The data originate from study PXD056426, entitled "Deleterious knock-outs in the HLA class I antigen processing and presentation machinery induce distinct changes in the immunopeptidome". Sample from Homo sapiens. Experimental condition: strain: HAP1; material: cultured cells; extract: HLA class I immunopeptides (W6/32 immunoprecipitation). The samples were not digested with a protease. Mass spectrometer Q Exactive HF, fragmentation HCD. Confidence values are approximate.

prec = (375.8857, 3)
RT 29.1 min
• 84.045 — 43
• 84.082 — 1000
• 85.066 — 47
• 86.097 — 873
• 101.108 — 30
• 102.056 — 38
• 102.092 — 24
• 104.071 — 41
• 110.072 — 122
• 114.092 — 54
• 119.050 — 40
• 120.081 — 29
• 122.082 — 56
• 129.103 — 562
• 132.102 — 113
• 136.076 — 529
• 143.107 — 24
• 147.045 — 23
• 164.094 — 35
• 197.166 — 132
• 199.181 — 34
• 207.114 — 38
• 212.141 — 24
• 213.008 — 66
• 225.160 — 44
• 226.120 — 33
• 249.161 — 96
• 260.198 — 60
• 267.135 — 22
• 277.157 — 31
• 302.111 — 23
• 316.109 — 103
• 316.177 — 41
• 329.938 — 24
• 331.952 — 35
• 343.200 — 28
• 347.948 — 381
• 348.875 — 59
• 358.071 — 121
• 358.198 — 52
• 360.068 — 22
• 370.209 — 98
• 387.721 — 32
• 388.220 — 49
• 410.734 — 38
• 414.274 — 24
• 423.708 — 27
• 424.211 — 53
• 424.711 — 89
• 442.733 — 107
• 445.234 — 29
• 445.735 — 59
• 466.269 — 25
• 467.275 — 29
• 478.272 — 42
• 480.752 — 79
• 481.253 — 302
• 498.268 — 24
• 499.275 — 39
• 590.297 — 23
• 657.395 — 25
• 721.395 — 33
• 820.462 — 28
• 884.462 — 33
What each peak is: 132.102 is y1; 260.198 is y2; 478.272 is y4; 721.395 is y6; 884.462 is y7; 442.733 is y7²⁺; 499.275 is y8²⁺; 114.092 is y1-H2O; 414.274 is y4-CH4SO; 657.395 is y6-CH4SO; 820.462 is y7-CH4SO; 410.734 is y7-CH4SO²⁺; 467.275 is y8-CH4SO²⁺; 225.160 is b2-NH3; 316.177 is b5-NH3²⁺; 101.108 is a1; 370.209 is precursor-NH3³⁺; 84.082 is K-NH3 immonium; 86.097 is L/I immonium; 136.076 is Y immonium
Candidate sequences:
* KIYDKAM(ox)KL: confident, 99%
Modifications: oxidation on M7
Formula: C51H88N12O14S
Cleavages seen: 6 of 8
From protein: Disks large homolog 3 (DLG3, Q92796)
Location: 765-773
Species: Homo sapiens
Measured neutral mass: 1124.635 Da
Stretches of unproven order: D4-K5, A6-M7